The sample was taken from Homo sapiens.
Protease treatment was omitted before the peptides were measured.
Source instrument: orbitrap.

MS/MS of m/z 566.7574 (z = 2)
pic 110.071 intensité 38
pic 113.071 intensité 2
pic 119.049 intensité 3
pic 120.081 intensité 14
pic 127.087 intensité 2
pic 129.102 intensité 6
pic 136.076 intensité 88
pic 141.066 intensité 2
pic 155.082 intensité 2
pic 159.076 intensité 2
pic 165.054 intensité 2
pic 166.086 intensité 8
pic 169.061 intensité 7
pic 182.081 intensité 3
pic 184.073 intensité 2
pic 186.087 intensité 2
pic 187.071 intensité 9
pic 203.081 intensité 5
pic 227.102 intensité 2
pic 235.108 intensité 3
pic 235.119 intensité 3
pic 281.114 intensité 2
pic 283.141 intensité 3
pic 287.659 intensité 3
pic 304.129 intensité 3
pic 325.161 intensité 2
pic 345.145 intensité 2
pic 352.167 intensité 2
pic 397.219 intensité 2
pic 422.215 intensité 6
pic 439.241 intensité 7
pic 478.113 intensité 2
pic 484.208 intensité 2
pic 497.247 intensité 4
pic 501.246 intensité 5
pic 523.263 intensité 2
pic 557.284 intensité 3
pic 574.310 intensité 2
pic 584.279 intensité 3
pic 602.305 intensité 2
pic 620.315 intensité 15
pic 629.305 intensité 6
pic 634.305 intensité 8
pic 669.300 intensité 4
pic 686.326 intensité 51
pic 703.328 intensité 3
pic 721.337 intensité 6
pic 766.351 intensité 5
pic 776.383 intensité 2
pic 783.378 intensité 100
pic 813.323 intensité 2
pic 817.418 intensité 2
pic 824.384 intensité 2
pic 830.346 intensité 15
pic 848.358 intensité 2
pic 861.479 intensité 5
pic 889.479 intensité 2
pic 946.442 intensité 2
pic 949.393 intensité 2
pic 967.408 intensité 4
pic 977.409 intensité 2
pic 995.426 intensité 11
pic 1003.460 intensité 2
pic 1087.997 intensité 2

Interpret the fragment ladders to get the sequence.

Converting the precursor at m/z 566.7574 (2+) to neutral mass gives 1131.500 Da.

We read the y series from the C-terminus, starting from water plus a proton (19.018):
y1 182.081: +163.063 = Y
y2 345.145: +163.064 = Y
y3 501.246: +156.101 = R
y4 629.305: +128.059 = Q
y5 686.326: +57.021 = G
y6 783.378: +97.052 = P
y7 946.442: +163.064 = Y
y8 1003.460: +57.018 = G
Difference between MH+ and the last y ion: 129.05 = E

Match: EGYPGQRYY, calculated mass 1131.499 Da.

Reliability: 99%
Interpreted peaks: 182.081 [y1], 345.145 [y2], 501.246 [y3], 629.305 [y4], 686.326 [y5], 783.378 [y6], 946.442 [y7], 1003.460 [y8], 187.071 [b2], 669.300 [y5-NH3], 766.351 [y6-NH3], 169.061 [b2-H2O], 159.076 [a2], 127.087 [int PG-CO], 155.082 [int PG], 186.087 [int GQ], 283.141 [int PGQ], 439.241 [int PGQR], 602.305 [int PGQRY], 136.076 [imm Y]